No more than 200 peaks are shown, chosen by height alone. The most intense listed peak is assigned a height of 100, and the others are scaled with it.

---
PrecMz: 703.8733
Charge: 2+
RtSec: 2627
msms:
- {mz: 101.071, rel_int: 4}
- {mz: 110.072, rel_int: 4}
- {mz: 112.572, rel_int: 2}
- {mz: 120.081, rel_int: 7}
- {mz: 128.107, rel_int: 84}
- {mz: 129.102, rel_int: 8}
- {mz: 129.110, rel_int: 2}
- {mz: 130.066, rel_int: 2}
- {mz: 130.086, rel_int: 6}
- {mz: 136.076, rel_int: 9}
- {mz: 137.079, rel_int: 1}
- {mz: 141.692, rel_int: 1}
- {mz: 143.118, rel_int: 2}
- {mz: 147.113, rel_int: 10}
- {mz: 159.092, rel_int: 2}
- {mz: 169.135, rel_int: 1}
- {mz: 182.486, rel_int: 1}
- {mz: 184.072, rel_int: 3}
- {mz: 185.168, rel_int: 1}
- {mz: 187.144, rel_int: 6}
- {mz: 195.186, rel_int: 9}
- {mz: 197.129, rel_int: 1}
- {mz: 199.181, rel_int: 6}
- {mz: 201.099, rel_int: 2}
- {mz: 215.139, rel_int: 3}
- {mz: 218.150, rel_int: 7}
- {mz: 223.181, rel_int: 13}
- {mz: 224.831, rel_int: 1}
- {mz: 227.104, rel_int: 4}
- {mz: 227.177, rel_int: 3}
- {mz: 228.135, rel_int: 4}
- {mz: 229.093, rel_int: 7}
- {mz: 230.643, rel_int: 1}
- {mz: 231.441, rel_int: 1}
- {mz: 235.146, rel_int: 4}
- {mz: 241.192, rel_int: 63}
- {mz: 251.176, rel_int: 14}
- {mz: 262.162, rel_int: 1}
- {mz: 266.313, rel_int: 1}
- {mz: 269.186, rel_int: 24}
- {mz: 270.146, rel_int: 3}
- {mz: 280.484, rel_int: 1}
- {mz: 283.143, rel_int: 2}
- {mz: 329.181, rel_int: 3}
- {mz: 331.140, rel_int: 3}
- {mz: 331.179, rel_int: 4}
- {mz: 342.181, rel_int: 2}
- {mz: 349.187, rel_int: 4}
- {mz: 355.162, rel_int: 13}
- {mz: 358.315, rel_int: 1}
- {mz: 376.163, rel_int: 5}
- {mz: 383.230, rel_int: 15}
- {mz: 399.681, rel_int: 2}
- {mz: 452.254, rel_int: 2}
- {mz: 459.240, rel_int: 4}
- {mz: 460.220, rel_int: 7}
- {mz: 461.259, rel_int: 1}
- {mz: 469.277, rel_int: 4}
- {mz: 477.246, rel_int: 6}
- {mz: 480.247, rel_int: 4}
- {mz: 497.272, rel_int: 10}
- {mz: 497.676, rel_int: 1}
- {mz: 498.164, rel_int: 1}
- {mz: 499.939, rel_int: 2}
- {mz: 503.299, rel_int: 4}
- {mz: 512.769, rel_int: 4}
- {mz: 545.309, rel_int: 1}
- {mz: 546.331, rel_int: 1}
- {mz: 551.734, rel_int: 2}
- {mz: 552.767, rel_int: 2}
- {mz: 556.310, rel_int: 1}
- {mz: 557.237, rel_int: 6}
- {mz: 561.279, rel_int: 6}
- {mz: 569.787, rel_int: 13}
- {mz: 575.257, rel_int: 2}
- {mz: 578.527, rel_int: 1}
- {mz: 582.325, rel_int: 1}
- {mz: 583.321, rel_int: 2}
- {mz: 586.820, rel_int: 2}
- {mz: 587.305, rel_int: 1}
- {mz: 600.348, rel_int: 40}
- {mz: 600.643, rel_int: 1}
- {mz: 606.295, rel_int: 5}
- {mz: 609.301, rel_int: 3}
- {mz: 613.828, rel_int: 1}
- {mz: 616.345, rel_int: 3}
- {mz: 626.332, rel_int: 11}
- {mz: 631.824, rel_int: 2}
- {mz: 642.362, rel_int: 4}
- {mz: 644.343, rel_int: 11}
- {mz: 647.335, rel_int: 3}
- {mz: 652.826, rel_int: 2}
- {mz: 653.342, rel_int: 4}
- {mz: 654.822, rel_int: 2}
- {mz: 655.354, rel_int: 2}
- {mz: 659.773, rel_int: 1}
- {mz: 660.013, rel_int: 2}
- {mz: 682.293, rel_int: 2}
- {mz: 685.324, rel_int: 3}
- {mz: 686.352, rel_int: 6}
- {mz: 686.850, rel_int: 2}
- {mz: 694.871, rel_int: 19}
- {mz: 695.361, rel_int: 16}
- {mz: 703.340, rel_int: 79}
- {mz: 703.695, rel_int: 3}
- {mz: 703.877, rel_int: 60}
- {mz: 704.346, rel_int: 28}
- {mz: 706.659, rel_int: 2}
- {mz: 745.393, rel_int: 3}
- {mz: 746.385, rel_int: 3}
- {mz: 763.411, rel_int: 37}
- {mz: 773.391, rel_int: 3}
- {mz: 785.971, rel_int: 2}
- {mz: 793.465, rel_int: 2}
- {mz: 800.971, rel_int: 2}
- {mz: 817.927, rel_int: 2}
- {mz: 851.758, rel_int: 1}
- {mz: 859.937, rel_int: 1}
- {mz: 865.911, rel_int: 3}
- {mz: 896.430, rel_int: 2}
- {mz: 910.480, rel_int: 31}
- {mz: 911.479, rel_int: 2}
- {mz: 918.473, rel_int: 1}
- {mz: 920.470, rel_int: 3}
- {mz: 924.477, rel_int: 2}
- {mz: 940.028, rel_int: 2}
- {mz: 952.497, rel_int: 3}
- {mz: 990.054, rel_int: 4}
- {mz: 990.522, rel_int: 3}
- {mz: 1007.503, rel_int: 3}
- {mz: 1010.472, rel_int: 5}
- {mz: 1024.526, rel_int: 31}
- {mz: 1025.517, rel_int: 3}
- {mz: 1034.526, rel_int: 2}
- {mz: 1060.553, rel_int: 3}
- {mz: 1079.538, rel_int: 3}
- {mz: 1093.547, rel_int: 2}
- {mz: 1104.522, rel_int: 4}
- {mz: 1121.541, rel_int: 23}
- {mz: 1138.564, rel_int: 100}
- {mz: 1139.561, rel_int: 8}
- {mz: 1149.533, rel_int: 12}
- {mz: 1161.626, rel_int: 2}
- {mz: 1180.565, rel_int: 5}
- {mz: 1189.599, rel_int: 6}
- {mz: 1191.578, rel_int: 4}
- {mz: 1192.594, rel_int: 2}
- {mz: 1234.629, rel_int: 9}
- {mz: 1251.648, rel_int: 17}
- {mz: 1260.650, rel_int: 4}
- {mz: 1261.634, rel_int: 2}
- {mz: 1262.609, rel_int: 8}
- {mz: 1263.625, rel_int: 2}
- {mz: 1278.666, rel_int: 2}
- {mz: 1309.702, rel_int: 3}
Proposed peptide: (ac)-LLNNFYPREAK
Certainty: 0.99
Alternative assignments: none close
Modifications: acetylation on the N-terminus | Monoisotopic mass: 1405.7354 Da | Bond coverage: 10 of 10 | Precursor neutral mass: 1405.732 Da | Order not fixed by the main ion series: none
Assignments: 120.081 is immonium F | 128.107 is a1 | 129.102 is y1-H2O | 129.110 is a1+i | 130.086 is y1-NH3 | 136.076 is immonium Y | 137.079 is immonium Y+i | 147.113 is y1 | 201.099 is int NN-CO | 218.150 is y2 | 228.135 is int LN | 229.093 is int NN | 241.192 is a2 | 251.176 is b2-H2O | 269.186 is b2 | 329.181 is y3-H2O | 342.181 is int LNN | 376.163 is int NNF | 383.230 is b3 | 469.277 is a4 | 480.247 is b4-NH3 | 497.272 is b4 | 503.299 is y4 | 512.769 is y8^2 | 561.279 is y9-NH3^2 | 569.787 is y9^2 | 583.321 is y5-NH3 | 600.348 is y5 | 616.345 is a5 | 626.332 is y10^2 | 644.343 is b5 | 694.871 is precursor-H2O^2 | 695.361 is precursor-NH3^2 | 703.877 is precursor^2 | 745.393 is y6-H2O | 746.385 is y6-NH3 | 763.411 is y6 | 910.480 is y7 | 911.479 is y7+i | 1007.503 is y8-NH3 | 1024.526 is y8 | 1060.553 is b8 | 1121.541 is y9-NH3 | 1138.564 is y9 | 1139.561 is y9+i | 1189.599 is b9 | 1234.629 is y10-NH3 | 1251.648 is y10 | 1260.650 is b10

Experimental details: Taxon: Homo sapiens. Fragmentation = HCD.